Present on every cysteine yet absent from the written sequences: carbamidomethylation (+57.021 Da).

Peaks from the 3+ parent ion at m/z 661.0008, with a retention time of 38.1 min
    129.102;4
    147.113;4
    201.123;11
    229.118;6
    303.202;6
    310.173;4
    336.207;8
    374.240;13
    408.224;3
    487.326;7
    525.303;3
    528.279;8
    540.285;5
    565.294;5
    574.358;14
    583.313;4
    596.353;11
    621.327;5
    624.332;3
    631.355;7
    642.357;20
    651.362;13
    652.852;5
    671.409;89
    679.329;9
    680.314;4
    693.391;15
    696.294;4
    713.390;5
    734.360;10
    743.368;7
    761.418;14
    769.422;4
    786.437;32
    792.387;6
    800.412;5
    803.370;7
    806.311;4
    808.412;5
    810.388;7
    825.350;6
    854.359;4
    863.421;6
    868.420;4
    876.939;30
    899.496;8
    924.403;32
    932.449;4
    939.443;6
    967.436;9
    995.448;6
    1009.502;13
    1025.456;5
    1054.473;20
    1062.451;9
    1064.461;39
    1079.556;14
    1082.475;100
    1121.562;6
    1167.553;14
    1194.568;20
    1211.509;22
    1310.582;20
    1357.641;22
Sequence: VEGPLQYDASIDPSIAGVK, carrying a sodium ion in place of a proton (+21.982 Da) at an undetermined site
How sure: probable, 90%
Observed mass: 1979.981 Da
Marked peaks:
- y1, 147.113
- y3, 303.202
- y4, 374.240
- y5, 487.326
- y6, 574.358
- y7, 671.409
- y7^2+, 336.207
- y8, 786.437
- y13, 1357.641
- y13^2+, 679.329
- y14^2+, 743.368
- y17^2+, 876.939
- b2, 229.118
- b6, 624.332
- b8, 924.403
- b9, 995.448
- b10, 1082.475
- b12, 1310.582
- y1-H2O, 129.102
- y8-NH3, 769.422
- y14-H2O^2+, 734.360
- y17-NH3^2+, 868.420
- y18-H2O^2+, 932.449
- b10-H2O, 1064.461
- a2, 201.123
- a10, 1054.473
- int. PSIAGV, 525.303

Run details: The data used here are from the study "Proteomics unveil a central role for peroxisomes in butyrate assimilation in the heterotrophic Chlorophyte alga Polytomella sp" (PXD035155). Organism: Polytomella sp. SAG 198.80. The sample: strain: SAG 198.80; material: cells; medium: HBP medium with butyrate (1 gC/L); time: exponential growth phase. Peptides were produced with trypsin as the protease. The data come from Q Exactive HF.